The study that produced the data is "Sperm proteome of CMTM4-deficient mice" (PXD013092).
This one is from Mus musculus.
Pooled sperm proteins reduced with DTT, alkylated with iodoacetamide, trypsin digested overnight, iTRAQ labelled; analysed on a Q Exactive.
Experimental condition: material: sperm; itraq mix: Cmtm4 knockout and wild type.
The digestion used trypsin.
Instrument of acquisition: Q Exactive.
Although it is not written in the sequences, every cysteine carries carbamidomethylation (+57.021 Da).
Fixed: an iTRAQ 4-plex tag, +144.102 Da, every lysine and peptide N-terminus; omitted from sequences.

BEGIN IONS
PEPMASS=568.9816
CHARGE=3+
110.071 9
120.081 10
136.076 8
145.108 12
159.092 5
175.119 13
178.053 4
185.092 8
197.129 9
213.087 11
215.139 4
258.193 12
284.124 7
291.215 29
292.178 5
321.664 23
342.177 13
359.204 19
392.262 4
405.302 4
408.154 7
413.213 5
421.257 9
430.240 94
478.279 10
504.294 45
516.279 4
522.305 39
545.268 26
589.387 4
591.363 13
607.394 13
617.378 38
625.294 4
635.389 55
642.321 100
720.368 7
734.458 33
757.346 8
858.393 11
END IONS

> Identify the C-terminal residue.
Arginine [R].

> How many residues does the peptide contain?
The peptide has 14 residues.

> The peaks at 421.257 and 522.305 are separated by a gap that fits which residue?
For a gap of 101.048, the match is threonine (T), with residue mass 101.048.

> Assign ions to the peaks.
642.321 = y6; 430.240 = y4; 635.389 = b4; 504.294 = b3-H2O; 522.305 = b3; 617.378 = b4-H2O; 734.458 = b5; 545.268 = y5; 321.664 = y6 2+; 359.204 = y3; 342.177 = y3-NH3; 175.119 = y1; 607.394 = a4; 145.108 = intact tag; 258.193 = b1; 213.087 = int(DP); 858.393 = y8; 421.257 = b2; 197.129 = int(TL-H2O); 757.346 = y7; 185.092 = int(PS); 136.076 = immonium Y; 284.124 = int(PDA); 413.213 = y4-NH3; 625.294 = y6-NH3; 215.139 = int(TL)

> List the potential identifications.
  LYTLVLTDPDAPSR	0.99